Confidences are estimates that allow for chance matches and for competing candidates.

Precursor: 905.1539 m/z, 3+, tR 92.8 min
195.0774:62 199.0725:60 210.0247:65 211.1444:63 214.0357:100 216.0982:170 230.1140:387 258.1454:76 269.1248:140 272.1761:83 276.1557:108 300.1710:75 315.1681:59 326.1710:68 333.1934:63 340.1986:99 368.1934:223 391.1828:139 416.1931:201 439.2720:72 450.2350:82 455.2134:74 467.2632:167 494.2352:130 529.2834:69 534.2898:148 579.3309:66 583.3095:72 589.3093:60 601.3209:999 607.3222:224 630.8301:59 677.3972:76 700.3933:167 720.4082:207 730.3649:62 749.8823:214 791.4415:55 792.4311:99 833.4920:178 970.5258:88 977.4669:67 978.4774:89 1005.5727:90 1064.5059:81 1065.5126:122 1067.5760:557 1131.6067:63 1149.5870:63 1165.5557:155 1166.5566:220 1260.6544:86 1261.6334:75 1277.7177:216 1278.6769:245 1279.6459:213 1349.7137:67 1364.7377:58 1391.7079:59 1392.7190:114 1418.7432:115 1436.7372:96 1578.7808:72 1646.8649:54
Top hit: LDAGHIILATGSEASPLPGNVVPIDEK [almost certain]
Mods: none; Theoretical neutral mass: 2712.4334 Da; Cleavages seen: 14 of 26; Observed mass: 2712.440 Da; Order taken from the database: L1-H5, A9-T10, G11-E13, P16-L17, G19-V21, P23-I24, E26-K27
Fragment assignments:
y5: 601.32
y10: 1067.58
int. ATG: 230.11
b13: 1278.68
b6: 607.32
int. PGNV: 368.19
y12: 1277.72
b7: 720.41
b8: 833.49
y6: 700.39
int. PGNVV: 467.26
y10(2+): 534.29
int. PGN: 269.12
y3: 391.18
b5: 494.24
b15-H2O: 1418.74
y2: 276.16
b15: 1436.74
b10: 1005.57
y9: 970.53
b13-H2O: 1260.65
y2-H2O: 258.15
int. PIDE: 455.21
y5-H2O: 583.31
int. PID: 326.17
b14: 1349.71
a6: 579.33
int. PL: 211.14
b12-H2O: 1131.61
b6-H2O: 589.31
b13-H2O(2+): 630.83
y13: 1364.74
b17: 1646.86

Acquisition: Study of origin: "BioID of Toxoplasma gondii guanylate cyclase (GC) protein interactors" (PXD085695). The sample was obtained from Toxoplasma gondii RH. Recorded for this sample: strain: RH; material: tachyzoites (purified from human foreskin fibroblasts); treatment: biotin 160 µM; time: 18 h; medium: D10 medium on human foreskin fibroblasts; extract: streptavidin pull-down of biotinylated proteins, on-bead trypsin digest. Proteolytic enzyme: trypsin. Instrument | Q Exactive.